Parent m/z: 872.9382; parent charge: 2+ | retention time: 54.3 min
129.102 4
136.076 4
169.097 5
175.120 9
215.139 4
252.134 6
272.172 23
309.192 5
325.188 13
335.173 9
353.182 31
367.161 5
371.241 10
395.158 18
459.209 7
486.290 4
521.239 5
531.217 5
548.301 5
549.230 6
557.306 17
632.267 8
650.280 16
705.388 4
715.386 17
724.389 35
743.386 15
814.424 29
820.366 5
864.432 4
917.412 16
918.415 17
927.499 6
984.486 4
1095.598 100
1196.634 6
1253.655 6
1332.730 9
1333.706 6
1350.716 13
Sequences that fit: {"[Gln->pyro-Glu]-QDAPPGTPAIAWGEVPR": "99%"}
PTMs: cyclisation to pyroglutamate on the N-terminus
Calculated monoisotopic mass: 1743.8580 Da
Mass error: +2.2 ppm
Backbone bonds with an ion: 12 of 16
Organism: Homo sapiens
Neutral mass: 1743.862 Da
Order taken from the database: Q1-A3, P8-A9, G13-E14
Fragment ions:
169.10 internal AP
175.12 y1
252.13 internal PPG
272.17 y2
353.18 internal PPGT
367.16 a4
371.24 y3
395.16 b4
521.24 a6
531.22 b6-H2O
548.30 y10 2+
549.23 b6
557.31 y5
632.27 b7-H2O
650.28 b7
715.39 y14-H2O 2+
724.39 y14 2+
743.39 y6
814.42 y7
864.43 parent-NH3 2+
927.50 y8
984.49 b11-H2O
1095.60 y10
1196.63 y11
1253.66 y12
1333.71 y13-NH3
1350.72 y13

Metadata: Organism(s): Homo sapiens. Fragmentation by HCD.